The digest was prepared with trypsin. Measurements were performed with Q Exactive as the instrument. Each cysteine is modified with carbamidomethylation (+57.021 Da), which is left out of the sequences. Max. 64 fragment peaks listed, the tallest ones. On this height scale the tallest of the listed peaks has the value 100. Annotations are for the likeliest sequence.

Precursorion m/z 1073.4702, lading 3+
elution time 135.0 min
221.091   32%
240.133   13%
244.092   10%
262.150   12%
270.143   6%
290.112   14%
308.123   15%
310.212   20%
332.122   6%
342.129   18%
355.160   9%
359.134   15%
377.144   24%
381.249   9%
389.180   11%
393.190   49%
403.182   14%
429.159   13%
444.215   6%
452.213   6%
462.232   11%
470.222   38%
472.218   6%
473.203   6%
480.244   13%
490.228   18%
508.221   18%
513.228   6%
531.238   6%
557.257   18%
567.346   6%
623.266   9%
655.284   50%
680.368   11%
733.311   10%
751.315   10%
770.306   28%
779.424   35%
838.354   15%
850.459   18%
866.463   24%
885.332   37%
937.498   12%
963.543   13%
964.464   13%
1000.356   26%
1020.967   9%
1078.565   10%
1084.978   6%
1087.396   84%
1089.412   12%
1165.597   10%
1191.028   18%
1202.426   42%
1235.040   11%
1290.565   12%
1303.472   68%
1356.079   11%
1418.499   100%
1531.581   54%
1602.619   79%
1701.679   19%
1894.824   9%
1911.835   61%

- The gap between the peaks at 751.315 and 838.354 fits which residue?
  For a gap of 87.039, the match is serine (S), with residue mass 87.032.

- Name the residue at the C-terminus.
  Residue: arginine (R).

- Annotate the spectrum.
  y2 +SR 262.150; y3 +M 393.190; y4 +D 508.221; y5 +F 655.284; y6 +D 770.306; y7 +D 885.332; y8 +D 1000.356; y9 +S 1087.396; y10 +D 1202.426; y11 +T 1303.472; y12 +D 1418.499; y13 +L 1531.581; y14 +A 1602.619; y15 +V 1701.679; y17 +PL 1911.835; y19^2 +EK 1084.978; y21^2 +PD 1191.028; b2 +GY 221.091; b3 +S 308.123; b6 +SLD 623.266; b7 +Q 751.315; b8 +S 838.354; b25^2 1356.079; b3-H2O 290.112; b4-H2O 377.144; b5-H2O 490.228; b7-H2O 733.311; int(DQ) 244.092; int(PLV) 310.212; int(PDE) 342.129; int(PLVA) 381.249; int(SSLD) 403.182; int(SPDE) 429.159; int(PDEK) 470.222

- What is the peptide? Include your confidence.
  GYSSLDQSPDEKPLVALDTDSDDDFDMSR, 99%

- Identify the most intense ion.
  The signal at m/z 1418.499 corresponds to y12, namely the last 12 residues (DTDSDDDFDMSR), charge 1+.

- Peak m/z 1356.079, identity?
  The peak at m/z 1356.079 is the ion b25^2, which here means the first 25 residues (GYSSLDQSPDEKPLVALDTDSDDDF), charge 2+.

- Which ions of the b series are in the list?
  b2, b3, b6, b7, b8 and b25.